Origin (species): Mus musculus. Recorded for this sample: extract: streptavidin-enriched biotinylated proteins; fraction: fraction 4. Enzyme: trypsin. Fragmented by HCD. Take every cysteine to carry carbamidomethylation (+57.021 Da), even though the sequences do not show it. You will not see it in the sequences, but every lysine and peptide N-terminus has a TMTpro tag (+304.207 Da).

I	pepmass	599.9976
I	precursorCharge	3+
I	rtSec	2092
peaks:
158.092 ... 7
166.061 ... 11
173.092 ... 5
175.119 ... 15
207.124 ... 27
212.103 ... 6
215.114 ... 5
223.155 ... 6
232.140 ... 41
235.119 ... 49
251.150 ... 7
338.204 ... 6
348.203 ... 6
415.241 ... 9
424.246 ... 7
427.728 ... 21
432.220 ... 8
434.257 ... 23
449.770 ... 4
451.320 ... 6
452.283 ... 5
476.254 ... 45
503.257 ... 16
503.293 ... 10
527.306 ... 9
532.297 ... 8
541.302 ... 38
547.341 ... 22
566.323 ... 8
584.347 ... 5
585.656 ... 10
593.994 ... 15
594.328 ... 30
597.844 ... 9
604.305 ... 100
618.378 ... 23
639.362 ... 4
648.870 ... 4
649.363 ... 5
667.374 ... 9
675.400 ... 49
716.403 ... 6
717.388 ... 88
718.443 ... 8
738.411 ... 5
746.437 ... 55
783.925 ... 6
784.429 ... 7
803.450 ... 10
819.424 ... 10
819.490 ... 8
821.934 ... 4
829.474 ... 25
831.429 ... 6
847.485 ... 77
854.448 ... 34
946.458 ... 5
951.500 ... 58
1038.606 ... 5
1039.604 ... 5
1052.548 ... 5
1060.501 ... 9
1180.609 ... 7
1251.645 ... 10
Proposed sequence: EIAGATPHITAAEGR
Certainty: 99%
PTMs: only the fixed ones
Matched intensity: 84%
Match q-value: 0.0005
Protein: MICOS complex subunit Mic60 (Immt, Q8CAQ8)
Protein's organism: Mus musculus
Precursor neutral mass: 1796.971 Da
Explained peaks:
- 158.092: y1-NH3+
- 173.092: internal AT
- 175.119: y1+
- 207.124: internal PH-CO
- 215.114: y2-NH3+
- 223.155: internal HI-CO
- 232.140: y2+
- 235.119: internal PH
- 251.150: internal HI
- 348.203: internal PHI
- 427.728: y8++
- 432.220: y4+
- 434.257: b1+
- 476.254: y9++
- 503.257: y5+
- 532.297: b8-H2O++
- 541.302: b8++
- 547.341: b2+
- 593.994: prec-H2O+++
- 594.328: prec-H2O+++ isotope
- 597.844: b9++
- 604.305: y6+
- 618.378: b3+
- 639.362: b10-H2O++
- 675.400: b4+
- 717.388: y7+
- 718.443: a5+
- 746.437: b5+
- 783.925: b13++
- 784.429: b13++ isotope
- 819.490: a6+
- 829.474: b6-H2O+
- 847.485: b6+
- 854.448: y8+
- 951.500: y9+
- 1052.548: y10+
- 1180.609: y12+
- 1251.645: y13+